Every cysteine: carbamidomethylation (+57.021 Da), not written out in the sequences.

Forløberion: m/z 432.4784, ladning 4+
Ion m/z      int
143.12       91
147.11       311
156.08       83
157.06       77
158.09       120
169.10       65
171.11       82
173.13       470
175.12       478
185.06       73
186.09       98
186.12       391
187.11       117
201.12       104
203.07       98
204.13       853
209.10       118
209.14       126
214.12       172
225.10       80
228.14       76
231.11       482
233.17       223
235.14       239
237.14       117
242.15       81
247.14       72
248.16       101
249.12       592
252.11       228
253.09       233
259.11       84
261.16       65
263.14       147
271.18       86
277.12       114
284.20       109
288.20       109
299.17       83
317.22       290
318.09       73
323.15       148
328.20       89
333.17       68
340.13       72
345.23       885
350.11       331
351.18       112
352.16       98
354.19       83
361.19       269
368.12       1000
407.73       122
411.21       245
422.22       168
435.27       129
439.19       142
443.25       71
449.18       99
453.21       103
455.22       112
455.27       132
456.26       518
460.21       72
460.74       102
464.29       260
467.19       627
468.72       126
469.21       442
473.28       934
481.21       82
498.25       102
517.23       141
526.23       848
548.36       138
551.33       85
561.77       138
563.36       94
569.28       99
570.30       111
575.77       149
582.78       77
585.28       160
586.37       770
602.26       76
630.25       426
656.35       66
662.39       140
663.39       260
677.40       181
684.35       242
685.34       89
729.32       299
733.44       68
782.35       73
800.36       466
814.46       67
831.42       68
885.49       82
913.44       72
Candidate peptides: {"IDDHVYVAHNVFIGK": "high"}
Molecular formula: C80H119N21O22; Cleavages seen: 9 of 14; Organism: Fusobacterium nucleatum; Neutral mass: 1725.884 Da
Labelled peaks:
y2	204.13
y2-18	186.12
y1	147.11
y3	317.22
y4	464.29
y6	677.40
y7^2	407.73
y2-17	187.11
a2	201.12
a4	453.21
y5	563.36
y8	885.49
b4	481.21
b10^2	582.78
b8	913.44
y7	814.46
Further peaks fit a co-eluting peptide: EFLQGLR, charge 2, m/z 431.74; its peaks: y1 175.12, b2 277.12, y2 288.20, y3 345.23, y4 473.28, y5 586.37, y6 733.44

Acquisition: Source organism: Fusobacterium nucleatum subsp. nucleatum ATCC 23726. Experimental condition: strain: ATCC 23726; material: cells; genome: NZ_CP028109.1. The protease here was trypsin. How were the spectra acquired? On Orbitrap Fusion, using HCD.